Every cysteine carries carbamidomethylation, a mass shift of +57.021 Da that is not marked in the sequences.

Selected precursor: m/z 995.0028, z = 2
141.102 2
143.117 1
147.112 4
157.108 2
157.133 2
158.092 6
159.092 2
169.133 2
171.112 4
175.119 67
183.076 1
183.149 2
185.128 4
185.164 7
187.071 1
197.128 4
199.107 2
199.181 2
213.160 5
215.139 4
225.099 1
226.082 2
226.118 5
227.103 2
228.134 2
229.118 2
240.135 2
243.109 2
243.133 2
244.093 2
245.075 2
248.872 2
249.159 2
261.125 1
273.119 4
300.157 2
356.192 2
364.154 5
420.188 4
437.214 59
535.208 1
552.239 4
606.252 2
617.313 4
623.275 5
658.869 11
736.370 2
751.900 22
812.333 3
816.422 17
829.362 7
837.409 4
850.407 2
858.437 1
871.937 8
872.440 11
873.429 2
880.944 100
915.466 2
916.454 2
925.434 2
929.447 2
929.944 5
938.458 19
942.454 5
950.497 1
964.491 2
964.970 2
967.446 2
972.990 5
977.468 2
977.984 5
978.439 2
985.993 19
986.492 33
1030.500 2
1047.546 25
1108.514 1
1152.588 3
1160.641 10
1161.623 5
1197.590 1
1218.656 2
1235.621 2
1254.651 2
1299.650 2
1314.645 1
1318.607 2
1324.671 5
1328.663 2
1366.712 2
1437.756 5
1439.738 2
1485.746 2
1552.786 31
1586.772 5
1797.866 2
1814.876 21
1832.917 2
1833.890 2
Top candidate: LDEEGERIPLTIADFDR 99%
PTMs: none; Precursor mass error: +3.0 ppm; Share of listed intensity explained: 80%; Bond coverage: 13 of 16; Observed mass: 1987.991 Da
Peak assignments:
  157.108 y1-H2O
  157.133 int. IA-CO
  158.092 y1-NH3
  175.119 y1
  185.128 int. IA
  187.071 int. EG
  197.128 int. LT-H2O
  215.139 int. LT
  229.118 b2
  245.075 int. DE
  273.119 y2-NH3
  300.157 int. IAD
  420.188 y3-NH3
  437.214 y3
  535.208 y4-NH3
  552.239 y4
  606.252 y5-NH3
  623.275 y5
  658.869 y11++
  751.900 y13++
  812.333 b7-NH3
  816.422 y14++
  829.362 b7
  837.409 y7
  871.937 y15-H2O++
  872.440 y15-H2O++ M+1
  880.944 y15++
  925.434 b8-NH3
  929.447 y16-H2O++
  929.944 y16-NH3++
  938.458 y16++
  942.454 b8
  950.497 y8
  985.993 parent-H2O++
  986.492 parent-NH3++
  1047.546 y9
  1152.588 b10
  1160.641 y10
  1235.621 b11-H2O
  1366.712 b12
  1437.756 b13
  1552.786 b14
  1797.866 b16-NH3
  1814.876 b16

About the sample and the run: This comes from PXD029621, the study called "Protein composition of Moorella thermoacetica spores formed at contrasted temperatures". Sample species: Moorella thermoacetica ATCC 39073. Experimental condition: strain: ATCC 39073; material: spores; treatment: sporulation at 55 °C; medium: meat liver agar; extract: total spore protein extract. Digestion enzyme: trypsin. Mass spectrometer: Exactive Plus. Fragmentation method: HCD.